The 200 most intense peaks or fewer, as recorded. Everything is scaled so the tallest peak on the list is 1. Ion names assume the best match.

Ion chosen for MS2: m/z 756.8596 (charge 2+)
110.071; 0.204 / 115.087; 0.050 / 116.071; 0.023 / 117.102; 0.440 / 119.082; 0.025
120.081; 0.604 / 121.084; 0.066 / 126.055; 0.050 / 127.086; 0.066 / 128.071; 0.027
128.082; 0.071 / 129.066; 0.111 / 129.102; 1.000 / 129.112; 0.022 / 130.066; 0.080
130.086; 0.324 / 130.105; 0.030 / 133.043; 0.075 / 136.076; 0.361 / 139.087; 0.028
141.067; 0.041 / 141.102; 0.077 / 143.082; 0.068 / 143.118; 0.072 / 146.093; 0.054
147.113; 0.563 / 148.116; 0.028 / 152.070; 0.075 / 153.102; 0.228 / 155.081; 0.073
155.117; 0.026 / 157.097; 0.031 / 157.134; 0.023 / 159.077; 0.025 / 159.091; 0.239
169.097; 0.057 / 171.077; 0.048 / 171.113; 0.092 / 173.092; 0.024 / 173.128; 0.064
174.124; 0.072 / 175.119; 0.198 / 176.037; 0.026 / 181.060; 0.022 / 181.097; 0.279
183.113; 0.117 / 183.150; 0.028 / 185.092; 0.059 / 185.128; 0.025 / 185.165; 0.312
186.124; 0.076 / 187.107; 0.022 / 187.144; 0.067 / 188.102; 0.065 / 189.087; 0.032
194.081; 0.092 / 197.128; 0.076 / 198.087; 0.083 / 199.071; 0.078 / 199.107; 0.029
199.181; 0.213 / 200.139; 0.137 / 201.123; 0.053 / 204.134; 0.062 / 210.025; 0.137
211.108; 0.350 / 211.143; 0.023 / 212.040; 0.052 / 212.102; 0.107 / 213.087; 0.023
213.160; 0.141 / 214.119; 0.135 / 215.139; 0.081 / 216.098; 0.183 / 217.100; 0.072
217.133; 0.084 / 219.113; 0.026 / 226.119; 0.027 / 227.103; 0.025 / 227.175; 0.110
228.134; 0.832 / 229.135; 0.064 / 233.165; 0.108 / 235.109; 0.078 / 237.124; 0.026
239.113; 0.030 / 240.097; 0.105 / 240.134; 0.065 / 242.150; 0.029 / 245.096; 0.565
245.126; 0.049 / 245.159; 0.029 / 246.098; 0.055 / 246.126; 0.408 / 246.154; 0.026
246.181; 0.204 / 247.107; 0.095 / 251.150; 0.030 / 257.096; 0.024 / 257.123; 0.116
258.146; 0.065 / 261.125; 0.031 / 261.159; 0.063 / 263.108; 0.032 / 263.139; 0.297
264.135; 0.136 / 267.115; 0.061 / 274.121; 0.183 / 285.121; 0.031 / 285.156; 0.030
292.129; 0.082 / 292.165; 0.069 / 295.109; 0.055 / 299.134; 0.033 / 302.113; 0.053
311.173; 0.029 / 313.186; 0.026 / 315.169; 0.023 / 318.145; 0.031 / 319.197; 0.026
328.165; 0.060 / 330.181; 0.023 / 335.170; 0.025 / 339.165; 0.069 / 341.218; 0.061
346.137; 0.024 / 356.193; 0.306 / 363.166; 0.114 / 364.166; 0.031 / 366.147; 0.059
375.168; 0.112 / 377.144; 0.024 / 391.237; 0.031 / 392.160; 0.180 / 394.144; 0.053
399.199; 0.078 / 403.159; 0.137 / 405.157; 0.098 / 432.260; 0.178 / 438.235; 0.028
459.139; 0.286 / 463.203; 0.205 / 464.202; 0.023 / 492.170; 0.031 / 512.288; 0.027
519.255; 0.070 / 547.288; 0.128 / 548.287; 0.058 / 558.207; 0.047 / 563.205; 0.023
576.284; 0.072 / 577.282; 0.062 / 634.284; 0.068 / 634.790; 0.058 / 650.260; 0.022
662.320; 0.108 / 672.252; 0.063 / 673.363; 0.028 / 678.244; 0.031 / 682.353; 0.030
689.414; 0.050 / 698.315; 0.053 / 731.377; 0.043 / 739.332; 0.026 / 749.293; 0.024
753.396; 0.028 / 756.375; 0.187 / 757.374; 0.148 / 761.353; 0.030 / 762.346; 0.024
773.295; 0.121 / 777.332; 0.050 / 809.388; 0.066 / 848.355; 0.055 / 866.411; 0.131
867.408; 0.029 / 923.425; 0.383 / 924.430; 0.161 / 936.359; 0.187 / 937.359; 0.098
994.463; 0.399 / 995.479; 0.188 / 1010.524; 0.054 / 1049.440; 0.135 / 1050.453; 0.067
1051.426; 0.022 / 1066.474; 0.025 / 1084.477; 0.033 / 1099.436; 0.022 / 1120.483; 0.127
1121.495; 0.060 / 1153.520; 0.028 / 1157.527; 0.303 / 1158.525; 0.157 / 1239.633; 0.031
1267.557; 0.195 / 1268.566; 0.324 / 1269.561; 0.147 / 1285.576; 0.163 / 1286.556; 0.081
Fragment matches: 147.113: y1; 246.181: y2; 432.260: y3; 547.288: y4; 662.320: y5; 809.388: y6; 866.411: y7; 923.425: y8; 994.463: y9; 1157.527: y10; 1285.576: y11; 228.134: b2; 356.193: b3; 519.255: b4; 129.102: y1-18; 130.086: y1-17; 1268.566: y11-17; 698.315: y12-18^2; 211.108: b2-17; 339.165: b3-17; 200.139: a2; 292.129: internal-YAG; 363.166: internal-QYA; 377.144: internal-GGFD; 120.081: imm(F); 136.076: imm(Y); 159.091: imm(W); 121.084: imm(F)+i; 148.116: y1+i; 364.166: internal-QYA+i; 548.287: y4+i; 867.408: y7+i; 924.430: y8+i; 1158.525: y10+i; 1269.561: y11-17+i
Proposed sequence: VQQYAGGFDDWVK (confidence 99%)
Modifications: none
Molecular formula: C70H97N17O21
Calculated mass: 1511.7045 Da
Backbone bonds with an ion: 11 of 12
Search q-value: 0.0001
From protein: Rhodanese domain-containing protein (TSTD3, H0ZPW3)
Protein positions: 150-162
Species: Taeniopygia guttata
Observed mass: 1511.705 Da
Residues whose order the peaks leave open: V1-Q2

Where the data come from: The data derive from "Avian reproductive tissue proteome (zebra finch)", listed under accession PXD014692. The biological material was derived from Taeniopygia guttata. Digestion was done with trypsin. Note that the data were acquired on Q Exactive with HCD fragmentation.